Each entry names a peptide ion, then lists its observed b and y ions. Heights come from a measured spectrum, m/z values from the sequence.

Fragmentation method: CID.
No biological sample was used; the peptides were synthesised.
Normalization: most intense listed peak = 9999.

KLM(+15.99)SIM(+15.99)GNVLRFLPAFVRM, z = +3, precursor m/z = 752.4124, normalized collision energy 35
(242.186 409) [b2]
(295.173 182) [b5++]
(306.159 103) [y2]
(312.170 135) [y5++]
(368.690 369) [b6++]
(389.222 265) [b3]
(397.201 389) [b7++]
(405.228 87) [y3]
(417.239 406) [y7++]
(454.222 148) [b8++]
(476.254 162) [b4]
(503.757 189) [b9++]
(552.296 323) [y4]
(560.299 256) [b10++]
(589.338 1196) [b5]
(623.333 602) [y5]
(625.366 363) [y10++]
(638.349 842) [b11++]
(720.386 3874) [y6]
(736.373 8363) [b6]
(760.432 2153) [y13++]
(768.425 2285) [b13++]
(793.395 454) [b7]
(833.950 6894) [y14++]
(852.470 274) [b15++]
(890.492 2724) [y15++]
(907.438 340) [b8]
(926.005 512) [b16++]
(934.008 6913) [y16++]
(975.539 9999) [b17++]
(980.539 760) [y8]
(1006.506 508) [b9]
(1007.525 7450) [y17++]
(1053.589 521) [b18++]
(1064.067 6113) [y18++]
(1119.590 106) [b10]
(1136.640 229) [y9]
(1249.724 54) [y10]
(1275.691 52) [b11]
(1348.792 31) [y11]
(1462.835 8) [y12]
(1519.857 147) [y13]
(1703.933 12) [b15]

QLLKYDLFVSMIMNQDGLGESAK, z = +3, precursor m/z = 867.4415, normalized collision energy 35
(242.150 22) [b2]
(242.168 22) [b4++]
(305.182 558) [y3]
(331.179 108) [y7++]
(355.234 192) [b3]
(381.213 62) [b6++]
(434.225 361) [y4]
(452.722 194) [y9++]
(483.329 195) [b4]
(491.246 1316) [y5]
(511.289 227) [b8++]
(560.824 395) [b9++]
(575.264 351) [y11++]
(604.330 945) [y6]
(604.340 945) [b10++]
(646.392 414) [b5]
(661.352 1835) [y7]
(669.860 1222) [b11++]
(697.326 793) [y13++]
(726.402 2313) [b12++]
(740.842 1595) [y14++]
(761.419 1326) [b6]
(776.378 2093) [y8]
(790.376 1099) [y15++]
(791.922 2649) [b13++]
(848.944 9999) [b14++]
(874.503 289) [b7]
(904.437 1164) [y9]
(920.453 522) [y17++]
(970.486 1819) [b16++]
(977.966 365) [y18++]
(1018.480 2069) [y10]
(1021.572 1297) [b8]
(1055.539 1557) [b18++]
(1059.498 578) [y19++]
(1084.050 1031) [b19++]
(1120.640 983) [b9]
(1123.545 489) [y20++]
(1148.571 2912) [b20++]
(1149.521 2181) [y11]
(1180.087 3559) [y21++]
(1192.087 908) [b21++]
(1207.672 1021) [b10]
(1227.606 1057) [b22++]
(1236.629 444) [y22++]
(1262.604 828) [y12]
(1338.713 313) [b11]
(1393.645 140) [y13]
(1451.797 171) [b12]
(1480.677 205) [y14]
(1579.745 28) [y15]
(1582.837 49) [b13]

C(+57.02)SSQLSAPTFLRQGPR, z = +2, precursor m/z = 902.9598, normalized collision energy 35
(272.172 1366) [y2]
(329.193 2534) [y3]
(335.102 1133) [b3]
(457.252 7651) [y4]
(463.161 2374) [b4]
(536.307 2778) [y9++]
(576.245 4006) [b5]
(613.353 2785) [y5]
(615.341 7455) [y11++]
(663.277 4431) [b6]
(726.437 3244) [y6]
(734.314 3220) [b7]
(735.912 4172) [y13++]
(767.378 2456) [b14++]
(779.428 9999) [y14++]
(831.367 3964) [b8]
(873.505 6450) [y7]
(974.553 1316) [y8]
(1071.606 7123) [y9]
(1079.483 1234) [b10]
(1142.643 2163) [y10]
(1192.567 2837) [b11]
(1229.675 5190) [y11]
(1342.759 1031) [y12]
(1348.668 4172) [b12]
(1470.818 372) [y13]
(1476.726 4011) [b13]
(1533.748 1925) [b14]
(1557.850 357) [y14]
(1630.801 4804) [b15]

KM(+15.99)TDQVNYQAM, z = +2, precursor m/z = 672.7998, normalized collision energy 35
(221.095 596) [y2]
(276.138 78) [b2]
(349.154 569) [y3]
(360.173 13) [b6++]
(377.185 214) [b3]
(417.195 97) [b7++]
(492.212 680) [b4]
(498.726 922) [b8++]
(512.217 929) [y4]
(562.756 2171) [b9++]
(598.274 9999) [b10++]
(620.271 625) [b5]
(626.260 1946) [y5]
(719.339 2585) [b6]
(725.329 511) [y6]
(833.382 2142) [b7]
(853.387 634) [y7]
(968.414 264) [y8]
(996.445 2358) [b8]
(1069.462 180) [y9]
(1124.504 2558) [b9]
(1195.541 178) [b10]
(1216.497 89) [y10]

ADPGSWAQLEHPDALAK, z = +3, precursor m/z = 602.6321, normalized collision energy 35
(187.071 305) [b2]
(218.150 10) [y2]
(259.153 13) [y5++]
(284.124 50) [b3]
(307.679 8) [y6++]
(331.234 23) [y3]
(341.146 106) [b4]
(376.208 205) [y7++]
(402.271 114) [y4]
(428.178 233) [b5]
(440.730 85) [y8++]
(497.272 219) [y9++]
(517.298 80) [y5]
(561.301 294) [y10++]
(596.773 51) [b11++]
(596.820 51) [y11++]
(614.257 320) [b6]
(614.351 320) [y6]
(645.299 32) [b12++]
(685.294 109) [b7]
(689.859 583) [y12++]
(733.375 637) [y13++]
(738.331 41) [b14++]
(751.410 103) [y7]
(761.886 1083) [y14++]
(794.873 67) [b15++]
(810.412 9999) [y15++]
(813.353 14) [b8]
(830.392 58) [b16++]
(867.926 49) [y16++]
(880.452 36) [y8]
(926.437 47) [b9]
(993.536 135) [y9]
(1055.479 54) [b10]
(1121.595 7) [y10]
(1192.538 7) [b11]
(1192.632 7) [y11]

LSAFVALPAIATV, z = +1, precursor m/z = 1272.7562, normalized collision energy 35
(403.255 90) [y4]
(419.229 29) [b4]
(474.292 123) [y5]
(518.297 109) [b5]
(571.345 6064) [y6]
(589.334 967) [b6]
(684.429 2290) [y7]
(702.419 2267) [b7]
(755.466 767) [y8]
(799.471 764) [b8]
(854.535 317) [y9]
(870.508 4152) [b9]
(983.592 5351) [b10]
(1001.603 398) [y10]
(1054.630 4231) [b11]
(1072.640 92) [y11]
(1155.677 9999) [b12]
(1159.672 78) [y12]

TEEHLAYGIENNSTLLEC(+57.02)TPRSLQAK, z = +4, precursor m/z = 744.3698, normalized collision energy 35
(230.150 29) [y4++]
(231.098 71) [b2]
(234.813 63) [y6+++]
(249.103 115) [b4++]
(267.164 72) [y7+++]
(300.847 273) [y8+++]
(341.164 176) [b6++]
(346.208 77) [y3]
(354.190 130) [y9+++]
(360.140 301) [b3]
(397.205 151) [y10+++]
(400.243 381) [y7++]
(422.695 187) [b7++]
(434.899 190) [y11+++]
(450.767 369) [y8++]
(451.206 649) [b8++]
(459.293 93) [y4]
(472.594 486) [y12+++]
(497.199 225) [b4]
(506.277 379) [y13+++]
(507.748 2827) [b9++]
(530.782 899) [y9++]
(535.287 261) [y14+++]
(546.325 149) [y5]
(572.269 2690) [b10++]
(573.302 771) [y15+++]
(595.303 5372) [y10++]
(610.283 918) [b5]
(611.316 1829) [y16+++]
(629.291 2192) [b11++]
(651.845 8702) [y11++]
(654.330 1858) [y17+++]
(681.320 3248) [b6]
(686.312 5882) [b12++]
(702.426 908) [y6]
(708.387 9350) [y12++]
(729.828 2916) [b13++]
(758.911 9999) [y13++]
(765.386 1111) [y20+++]
(780.352 1375) [b14++]
(789.065 735) [y21+++]
(799.478 411) [y7]
(802.427 8042) [y14++]
(810.385 425) [b21+++]
(836.894 877) [b15++]
(839.396 280) [b22+++]
(844.384 2240) [b7]
(859.449 3570) [y15++]
(872.446 502) [y23+++]
(893.436 969) [b16++]
(900.526 788) [y8]
(901.405 2927) [b8]
(915.461 651) [y24+++]
(916.470 5250) [y16++]
(943.456 824) [b25+++]
(957.958 283) [b17++]
(958.475 526) [y25+++]
(980.991 2531) [y17++]
(1014.489 3127) [b9]
(1037.533 205) [y18++]
(1037.973 205) [b18++]
(1060.557 419) [y9]
(1066.044 411) [y19++]
(1088.497 345) [b19++]
(1143.532 1358) [b10]
(1147.576 82) [y20++]
(1239.636 41) [y22++]
(1257.575 345) [b11]
(1258.590 300) [b22++]
(1302.683 19) [y11]
(1308.166 8) [y23++]
(1371.618 152) [b12]
(1372.687 59) [y24++]
(1414.680 8) [b25++]
(1458.650 42) [b13]
(1559.697 25) [b14]

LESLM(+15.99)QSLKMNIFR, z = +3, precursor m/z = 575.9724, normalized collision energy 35
(175.119 75) [y1]
(218.139 14) [y3++]
(243.134 1100) [b2]
(275.161 16) [y4++]
(322.187 144) [y2]
(330.166 126) [b3]
(435.271 155) [y3]
(443.250 65) [b4]
(461.271 62) [y7++]
(523.781 114) [b9++]
(549.314 450) [y4]
(568.816 440) [y9++]
(589.301 262) [b10++]
(590.285 181) [b5]
(642.334 807) [y10++]
(646.323 153) [b11++]
(680.355 74) [y5]
(698.876 686) [y11++]
(718.344 57) [b6]
(742.392 9999) [y12++]
(776.399 165) [b13++]
(805.376 52) [b7]
(806.913 1129) [y13++]
(918.460 37) [b8]
(921.534 59) [y7]
(1008.566 3) [y8]
(1283.660 3) [y10]
(1396.744 6) [y11]

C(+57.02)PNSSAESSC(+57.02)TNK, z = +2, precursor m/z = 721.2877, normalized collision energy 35
(258.091 1445) [b2]
(261.156 1929) [y2]
(362.203 2059) [y3]
(372.134 194) [b3]
(413.174 412) [y7++]
(448.693 388) [y8++]
(459.166 1321) [b4]
(492.209 685) [y9++]
(522.234 2514) [y4]
(535.725 1101) [y10++]
(546.198 1158) [b5]
(609.266 4704) [y5]
(617.235 419) [b6]
(641.272 1365) [y12++]
(696.298 9999) [y6]
(746.277 926) [b7]
(825.341 4436) [y7]
(896.378 8769) [y8]
(983.410 9579) [y9]
(1070.442 749) [y10]
(1080.372 549) [b10]
(1181.420 811) [b11]
(1184.485 550) [y11]
(1295.463 854) [b12]

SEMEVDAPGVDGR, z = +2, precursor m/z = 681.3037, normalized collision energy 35
(217.082 360) [b2]
(232.140 573) [y2]
(336.177 10) [y7++]
(347.167 1949) [y3]
(348.122 562) [b3]
(393.691 19) [y8++]
(443.225 80) [y9++]
(446.236 181) [y4]
(477.165 1698) [b4]
(503.257 386) [y5]
(507.746 62) [y10++]
(573.266 2315) [y11++]
(576.233 3108) [b5]
(600.310 9999) [y6]
(671.347 4172) [y7]
(691.260 960) [b6]
(762.297 5234) [b7]
(786.374 7978) [y8]
(859.350 144) [b8]
(885.442 2856) [y9]
(916.372 150) [b9]
(1014.485 1151) [y10]
(1015.440 2505) [b10]
(1130.467 363) [b11]
(1145.526 380) [y11]
(1187.489 266) [b12]

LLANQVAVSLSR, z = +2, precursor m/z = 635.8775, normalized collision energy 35
(175.119 2) [y1]
(227.175 1366) [b2]
(262.151 1142) [y2]
(298.213 604) [b3]
(366.224 22) [y7++]
(375.235 1384) [y3]
(412.255 714) [b4]
(430.253 213) [y8++]
(462.267 9999) [y4]
(487.275 388) [y9++]
(522.793 1222) [y10++]
(540.314 1553) [b5]
(561.336 3838) [y5]
(579.336 876) [y11++]
(632.373 446) [y6]
(639.382 109) [b6]
(710.420 845) [b7]
(731.441 5844) [y7]
(809.488 3127) [b8]
(859.500 2108) [y8]
(896.520 533) [b9]
(973.543 3020) [y9]
(1009.604 539) [b10]
(1044.580 5966) [y10]
(1096.636 240) [b11]
(1157.664 95) [y11]